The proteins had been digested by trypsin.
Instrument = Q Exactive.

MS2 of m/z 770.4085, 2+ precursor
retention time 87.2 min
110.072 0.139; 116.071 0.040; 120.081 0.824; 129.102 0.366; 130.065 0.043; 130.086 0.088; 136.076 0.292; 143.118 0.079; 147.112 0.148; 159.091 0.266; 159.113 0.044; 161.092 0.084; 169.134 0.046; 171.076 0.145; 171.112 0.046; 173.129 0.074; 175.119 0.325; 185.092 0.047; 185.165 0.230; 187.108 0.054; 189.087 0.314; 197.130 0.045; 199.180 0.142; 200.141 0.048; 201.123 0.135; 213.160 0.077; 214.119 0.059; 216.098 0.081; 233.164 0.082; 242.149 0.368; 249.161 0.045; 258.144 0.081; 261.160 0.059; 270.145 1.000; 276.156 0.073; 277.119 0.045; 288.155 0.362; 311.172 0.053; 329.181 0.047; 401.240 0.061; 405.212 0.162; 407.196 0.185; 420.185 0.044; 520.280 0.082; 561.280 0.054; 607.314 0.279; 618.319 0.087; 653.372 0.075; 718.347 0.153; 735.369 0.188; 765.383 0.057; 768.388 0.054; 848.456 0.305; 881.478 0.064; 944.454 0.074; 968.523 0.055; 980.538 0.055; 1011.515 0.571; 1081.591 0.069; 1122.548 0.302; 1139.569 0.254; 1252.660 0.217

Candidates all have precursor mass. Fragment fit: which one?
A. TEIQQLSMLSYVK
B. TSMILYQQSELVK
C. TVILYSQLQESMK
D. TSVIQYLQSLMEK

D, that is, TSVIQYLQSLMEK.

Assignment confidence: 99%
Annotation: {"129.102": "y1-H2O", "130.086": "y1-NH3", "136.076": "immonium Y", "147.112": "y1", "159.113": "internal SV-CO", "161.092": "a2", "171.076": "b2-H2O", "173.129": "internal SL-CO", "185.165": "internal VI-CO", "187.108": "internal SV", "189.087": "b2", "201.123": "internal SL", "213.160": "internal VI", "216.098": "internal QS", "242.149": "internal IQ", "258.144": "y2-H2O", "270.145": "b3-H2O", "276.156": "y2", "288.155": "b3", "311.172": "internal LQS-H2O", "329.181": "internal LQS", "401.240": "b4", "405.212": "internal IQY", "407.196": "y3", "520.280": "y4", "561.280": "y9-H2O^2+", "607.314": "y5", "618.319": "y10-NH3^2+", "718.347": "y6-NH3", "735.369": "y6", "848.456": "y7", "1011.515": "y8", "1122.548": "y9-NH3", "1139.569": "y9", "1252.660": "y10"}